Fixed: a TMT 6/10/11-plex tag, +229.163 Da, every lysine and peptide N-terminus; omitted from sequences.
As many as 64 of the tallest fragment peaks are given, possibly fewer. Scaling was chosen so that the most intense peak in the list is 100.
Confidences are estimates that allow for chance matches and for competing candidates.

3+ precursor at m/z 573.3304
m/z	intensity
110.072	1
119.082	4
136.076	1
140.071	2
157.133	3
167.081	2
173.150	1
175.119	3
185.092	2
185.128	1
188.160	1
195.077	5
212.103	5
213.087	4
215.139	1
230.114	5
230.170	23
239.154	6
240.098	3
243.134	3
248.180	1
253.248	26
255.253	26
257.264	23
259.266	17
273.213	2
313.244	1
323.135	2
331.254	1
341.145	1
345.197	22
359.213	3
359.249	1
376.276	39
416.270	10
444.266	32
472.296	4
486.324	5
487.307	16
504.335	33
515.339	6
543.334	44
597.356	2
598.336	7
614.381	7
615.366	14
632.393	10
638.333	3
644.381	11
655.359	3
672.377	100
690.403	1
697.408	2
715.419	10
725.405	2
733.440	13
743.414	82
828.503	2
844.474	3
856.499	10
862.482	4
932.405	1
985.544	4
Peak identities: 376.276 (y1); 504.335 (y2); 632.393 (y3); 733.440 (y4); 862.482 (y5); 345.197 (b1); 444.266 (b2); 543.334 (b3); 672.377 (b4); 743.414 (b5); 856.499 (b6); 985.544 (b7); 359.249 (y1-NH3); 486.324 (y2-H2O); 487.307 (y2-NH3); 614.381 (y3-H2O); 615.366 (y3-NH3); 844.474 (y5-H2O); 725.405 (b5-H2O); 416.270 (a2); 515.339 (a3); 644.381 (a4); 715.419 (a5); 828.503 (a6); 157.133 (int(AI-CO)); 185.128 (int(AI)); 212.103 (int(TQ-H2O)); 215.139 (int(IE-CO)); 230.114 (int(TQ)); 243.134 (int(IE)); 230.170 (whole tag)
Plausible peptides: {"DVVEAIETQQK": "99%"}
Theoretical neutral mass: 1716.9664 Da
Error: +1.8 ppm
Bonds covered: 10 of 10
Organism: Pisum sativum
Residues whose order the peaks leave open: none

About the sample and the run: Source species: Lathyrus oleraceus subsp. oleraceus. Protein isolate from pea seeds, TMT labelling, fractionation into 8 fractions per plex, LC-MS/MS on Q Exactive. The sample: material: seed protein isolate. Proteins were digested with trypsin. The mass spectrometer used for acquisition was Q Exactive.